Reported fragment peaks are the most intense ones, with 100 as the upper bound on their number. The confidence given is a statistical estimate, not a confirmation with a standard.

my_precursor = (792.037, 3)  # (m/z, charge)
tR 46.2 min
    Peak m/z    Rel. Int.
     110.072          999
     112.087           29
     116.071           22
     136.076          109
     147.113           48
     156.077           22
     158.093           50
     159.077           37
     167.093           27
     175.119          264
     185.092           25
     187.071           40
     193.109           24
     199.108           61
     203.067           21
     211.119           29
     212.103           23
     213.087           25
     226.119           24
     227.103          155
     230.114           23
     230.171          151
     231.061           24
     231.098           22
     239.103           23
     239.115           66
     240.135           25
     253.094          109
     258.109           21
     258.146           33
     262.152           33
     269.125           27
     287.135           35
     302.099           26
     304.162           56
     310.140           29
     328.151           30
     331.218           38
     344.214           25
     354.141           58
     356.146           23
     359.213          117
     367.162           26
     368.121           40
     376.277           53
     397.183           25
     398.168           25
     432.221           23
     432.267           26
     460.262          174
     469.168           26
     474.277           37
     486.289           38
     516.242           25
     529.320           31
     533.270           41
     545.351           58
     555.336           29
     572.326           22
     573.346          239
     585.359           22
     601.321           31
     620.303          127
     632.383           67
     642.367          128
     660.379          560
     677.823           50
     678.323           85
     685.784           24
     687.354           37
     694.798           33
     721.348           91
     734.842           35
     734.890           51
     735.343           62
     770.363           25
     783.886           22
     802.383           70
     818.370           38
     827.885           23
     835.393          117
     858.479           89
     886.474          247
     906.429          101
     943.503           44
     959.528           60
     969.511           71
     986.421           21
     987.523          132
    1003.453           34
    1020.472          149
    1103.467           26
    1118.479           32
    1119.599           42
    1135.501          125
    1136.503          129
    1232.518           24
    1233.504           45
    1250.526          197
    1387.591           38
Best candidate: [TMT6plex]-ETLSPETHDDNANTSTQER - 99%
Modifications: a TMT 6/10/11-plex tag on the N-terminus
Explained intensity: 81%
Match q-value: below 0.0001
Taxon: Drosophila melanogaster
Observed mass: 2373.089 Da
Peaks accounted for:
110.072,imm H
112.087,imm R-NH3
158.093,y(1)-NH3
175.119,y(1)
185.092,internal SP
199.108,internal PE-CO
203.067,internal DD-CO
211.119,internal TH-CO
212.103,internal TQ-H2O
213.087,internal ET-H2O
227.103,internal PE
230.114,internal TQ
230.171,whole tag
231.061,internal DD
231.098,internal ET
239.115,internal TH
253.094,internal HD
258.109,internal QE
287.135,y(2)-NH3
304.162,y(2)
310.140,internal PET-H2O
328.151,internal PET
331.218,a(1)
354.141,internal THD
359.213,b(1)
368.121,internal HDD
432.221,y(3)
432.267,a(2)
460.262,b(2)
469.168,internal THDD
516.242,y(4)-NH3
533.270,y(4)
545.351,a(3)
555.336,b(3)-H2O
573.346,b(3)
620.303,y(5)
632.383,a(4)
642.367,b(4)-H2O
660.379,b(4)
677.823,b(10)++
685.784,y(12)-NH3++
721.348,y(6)
734.842,b(11)++
770.363,b(12)++
818.370,y(7)-NH3
835.393,y(7)
858.479,a(6)
886.474,b(6)
906.429,y(8)
959.528,a(7)
969.511,b(7)-H2O
987.523,b(7)
1003.453,y(9)-NH3
1020.472,y(9)
1118.479,y(10)-NH3
1135.501,y(10)
1136.503,y(10) 13C
1232.518,y(11)-H2O
1233.504,y(11)-NH3
1250.526,y(11)
1387.591,y(12)

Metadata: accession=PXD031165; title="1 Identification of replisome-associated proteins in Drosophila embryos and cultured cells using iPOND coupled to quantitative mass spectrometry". Sampled organism(s): Drosophila melanogaster. The digestion used trypsin. Peptides were fragmented with HCD.